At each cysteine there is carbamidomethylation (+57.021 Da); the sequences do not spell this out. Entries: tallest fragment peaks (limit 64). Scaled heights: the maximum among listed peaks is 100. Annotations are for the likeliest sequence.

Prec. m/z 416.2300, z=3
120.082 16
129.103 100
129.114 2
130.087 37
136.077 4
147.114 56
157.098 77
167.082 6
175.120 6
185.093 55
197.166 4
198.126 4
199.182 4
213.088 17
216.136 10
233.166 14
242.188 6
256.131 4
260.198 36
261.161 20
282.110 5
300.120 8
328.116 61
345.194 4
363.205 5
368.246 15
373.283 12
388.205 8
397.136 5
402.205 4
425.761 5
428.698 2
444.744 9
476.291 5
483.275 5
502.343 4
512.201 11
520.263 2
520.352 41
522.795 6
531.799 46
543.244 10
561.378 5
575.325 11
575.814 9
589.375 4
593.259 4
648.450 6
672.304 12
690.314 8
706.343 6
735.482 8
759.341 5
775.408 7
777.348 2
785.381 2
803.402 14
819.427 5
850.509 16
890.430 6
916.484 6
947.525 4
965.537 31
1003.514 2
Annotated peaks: 129.103 -> y1-H2O; 157.098 -> a2; 328.116 -> int PDD; 147.114 -> y1; 185.093 -> b2; 531.799 -> y9^2+; 520.352 -> y4; 130.087 -> y1-NH3; 260.198 -> y2; 965.537 -> y8; 261.161 -> int FL; 213.088 -> int PD; 850.509 -> y7; 120.082 -> imm F; 368.246 -> y6^2+; 233.166 -> int FL-CO; 373.283 -> y3; 512.201 -> b5; 543.244 -> int PDDSK; 216.136 -> int SK; 735.482 -> y6; 300.120 -> int SPD; 690.314 -> int PDDSKF; 242.188 -> y2-H2O; 648.450 -> y5; 522.795 -> y9-H2O^2+; 167.082 -> b2-H2O; 476.291 -> int SKFL; 483.275 -> y8^2+; 363.205 -> int SKF; 282.110 -> int SPD-H2O; 425.761 -> y7^2+; 502.343 -> y4-H2O; 345.194 -> int SKF-H2O; 198.126 -> int SK-H2O; 947.525 -> y8-H2O; 428.698 -> b8-H2O^2+
Assignment: PSPDDSKFLLK
P(correct): 0.99
Could also be: none in contention
Mods: none
Precursor mass error: +6.1 ppm
Intensity explained: 83%
Measured neutral mass: 1245.668 Da
Termini: one end was not made by the enzyme
Order not shown by the fragments: P1-S2

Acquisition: Conditions of this sample: run type: standard; material: synthetic tryptic peptide pool. Instrument: Orbitrap Fusion ETD (fragmentation by HCD). No biological sample was used; the peptides were synthesised.